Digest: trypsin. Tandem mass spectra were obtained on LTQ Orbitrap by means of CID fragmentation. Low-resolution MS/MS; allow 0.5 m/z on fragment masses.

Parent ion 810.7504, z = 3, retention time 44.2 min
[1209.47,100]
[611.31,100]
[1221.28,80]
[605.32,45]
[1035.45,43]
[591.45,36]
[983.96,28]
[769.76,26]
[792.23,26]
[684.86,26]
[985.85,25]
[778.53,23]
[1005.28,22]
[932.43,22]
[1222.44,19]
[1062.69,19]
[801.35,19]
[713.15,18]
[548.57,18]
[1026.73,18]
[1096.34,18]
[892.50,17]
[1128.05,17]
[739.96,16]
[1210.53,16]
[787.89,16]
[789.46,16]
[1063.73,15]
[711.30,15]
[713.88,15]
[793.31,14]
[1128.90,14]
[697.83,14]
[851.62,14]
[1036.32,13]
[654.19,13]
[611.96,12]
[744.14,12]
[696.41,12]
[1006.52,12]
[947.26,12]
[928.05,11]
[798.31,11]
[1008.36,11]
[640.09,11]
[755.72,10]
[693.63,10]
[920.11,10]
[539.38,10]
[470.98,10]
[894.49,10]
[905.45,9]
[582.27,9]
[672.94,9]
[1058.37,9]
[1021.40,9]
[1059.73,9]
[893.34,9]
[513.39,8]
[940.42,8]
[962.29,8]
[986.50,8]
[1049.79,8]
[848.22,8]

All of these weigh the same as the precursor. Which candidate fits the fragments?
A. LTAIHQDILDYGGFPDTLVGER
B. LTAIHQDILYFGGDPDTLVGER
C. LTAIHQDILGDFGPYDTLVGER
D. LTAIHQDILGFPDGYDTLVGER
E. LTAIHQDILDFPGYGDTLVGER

Option D. Matched b and y ion counts: 9 for A, 10 for B, 13 for C, 17 for D and 12 for E.

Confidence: firm, 99%
Identified fragments: b11 (1209.47) | y11++ (611.31) | y11 (1221.28) | b11++ (605.32) | b19++ (1035.45) | y14++ (769.76) | y12++ (684.86) | b18++ (985.85) | b9 (1005.28) | y11 iso1 (1222.44) | y13++ (713.15) | b14++ (739.96) | b11 iso1 (1210.53) | b13++ (711.30)